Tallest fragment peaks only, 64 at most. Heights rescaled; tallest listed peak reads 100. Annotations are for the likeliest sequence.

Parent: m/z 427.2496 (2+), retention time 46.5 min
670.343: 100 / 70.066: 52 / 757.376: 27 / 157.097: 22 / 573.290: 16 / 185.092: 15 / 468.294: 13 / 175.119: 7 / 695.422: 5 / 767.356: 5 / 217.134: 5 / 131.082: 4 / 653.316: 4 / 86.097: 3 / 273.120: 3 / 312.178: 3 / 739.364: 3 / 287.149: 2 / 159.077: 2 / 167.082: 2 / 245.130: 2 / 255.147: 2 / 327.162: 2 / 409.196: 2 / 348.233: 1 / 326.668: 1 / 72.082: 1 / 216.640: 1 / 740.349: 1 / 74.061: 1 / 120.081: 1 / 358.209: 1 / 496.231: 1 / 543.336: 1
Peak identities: imm. P 70.066, imm. V 72.082, imm. L/I 86.097, a2 131.082, b2 159.077, y1 175.119, y2-NH3 255.147, b4 273.120, y4 468.294, y7 695.422
Peptide candidates:
#1 SAGGIPVPR [strong]
Modifications: none | Chemical formula: C37H64N12O11 | Calculated monoisotopic mass: 852.4818 Da | Precursor error: +3.4 ppm | Explained intensity: 30% | Backbone bonds with an ion: 4 of 8 | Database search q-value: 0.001 | Organism: Homo sapiens | Residues whose order the peaks leave open: S1-A2, P6-P8

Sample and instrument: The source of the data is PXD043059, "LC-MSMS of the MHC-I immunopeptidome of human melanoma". Material from Homo sapiens was analysed. Tissue or cell lysis in CHAPS buffer, MHC I immunoprecipitation with W6/32 antibody beads, acid elution, C18 stage-tip peptide isolation; nanoLC-MS/MS on Orbitrap (Q Exactive HF / HF-X), positive mode, data-dependent acquisition. Sample conditions: extract: MHC class I immunoprecipitated peptides. Take into account that no protease digestion was applied to these peptides.